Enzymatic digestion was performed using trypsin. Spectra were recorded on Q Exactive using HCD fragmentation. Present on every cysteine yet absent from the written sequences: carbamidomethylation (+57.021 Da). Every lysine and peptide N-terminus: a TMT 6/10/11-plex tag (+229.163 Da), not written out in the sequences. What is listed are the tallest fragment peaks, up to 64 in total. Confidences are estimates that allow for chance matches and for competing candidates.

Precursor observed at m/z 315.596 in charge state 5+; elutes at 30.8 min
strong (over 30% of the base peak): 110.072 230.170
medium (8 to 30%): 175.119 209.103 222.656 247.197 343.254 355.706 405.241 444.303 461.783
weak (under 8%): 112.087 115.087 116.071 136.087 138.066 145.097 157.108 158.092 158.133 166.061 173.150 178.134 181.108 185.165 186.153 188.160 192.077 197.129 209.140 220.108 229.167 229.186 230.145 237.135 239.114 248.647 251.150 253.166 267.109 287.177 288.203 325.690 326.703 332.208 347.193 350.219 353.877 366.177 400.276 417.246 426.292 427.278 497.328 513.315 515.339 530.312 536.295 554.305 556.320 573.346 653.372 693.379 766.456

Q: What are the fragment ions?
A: imm(H) (110.07), imm(R-NH3) (112.09), y1-H2O (157.11), y1-NH3 (158.09), y1 (175.12), internal-AH-CO (181.11), internal-AH (209.10), internal-VH-CO (209.14), y3++ (222.66), cleaved tag (230.17), internal-VH (237.14), internal-HE-CO (239.11), internal-HL (251.15), internal-HE (267.11), y4++ (287.18), b4++ (326.70), b1 (343.25), y5-NH3++ (347.19), internal-HLV (350.22), y8+++ (353.88), y5++ (355.71), internal-VHE (366.18), y6++ (405.24), b2-H2O (426.29), y3-NH3 (427.28), b2 (444.30), y7++ (461.78), b3-H2O (497.33), b3 (515.34), y8++ (530.31), internal-HELR (536.30), y4-NH3 (556.32), y4 (573.35), y5-NH3 (693.38)

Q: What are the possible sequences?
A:
- ITAHLVHELRR	0.99

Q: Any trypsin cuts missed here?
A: The chain stayed uncut after R10, which makes 1.

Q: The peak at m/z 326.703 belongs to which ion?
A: The ion b4++ gives the peak at m/z 326.703; it corresponds to the first 4 residues (ITAH), charge 2+.